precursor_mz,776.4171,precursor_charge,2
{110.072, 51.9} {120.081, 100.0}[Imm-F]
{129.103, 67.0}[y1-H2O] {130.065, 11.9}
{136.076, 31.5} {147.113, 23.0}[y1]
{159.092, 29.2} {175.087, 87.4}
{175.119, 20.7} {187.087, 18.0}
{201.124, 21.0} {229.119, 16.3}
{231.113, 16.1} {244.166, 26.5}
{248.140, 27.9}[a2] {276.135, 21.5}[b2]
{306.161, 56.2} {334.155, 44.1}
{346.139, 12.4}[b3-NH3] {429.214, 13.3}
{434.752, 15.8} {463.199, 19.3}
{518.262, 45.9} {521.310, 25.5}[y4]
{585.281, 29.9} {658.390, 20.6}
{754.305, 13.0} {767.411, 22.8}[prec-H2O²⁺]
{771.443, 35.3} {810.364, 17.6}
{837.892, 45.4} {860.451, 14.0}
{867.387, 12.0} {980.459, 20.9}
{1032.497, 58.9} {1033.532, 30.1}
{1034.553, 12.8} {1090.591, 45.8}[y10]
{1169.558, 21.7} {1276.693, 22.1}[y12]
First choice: QFSVGGNELVFQVK - 60%
Neutral mass: 1550.820 Da

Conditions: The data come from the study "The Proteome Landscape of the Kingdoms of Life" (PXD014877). Sample conditions: organism: Gallus gallus; fraction: high-pH fraction 7. Proteins were proteolysed with trypsin. Run on Q Exactive, fragmented with HCD.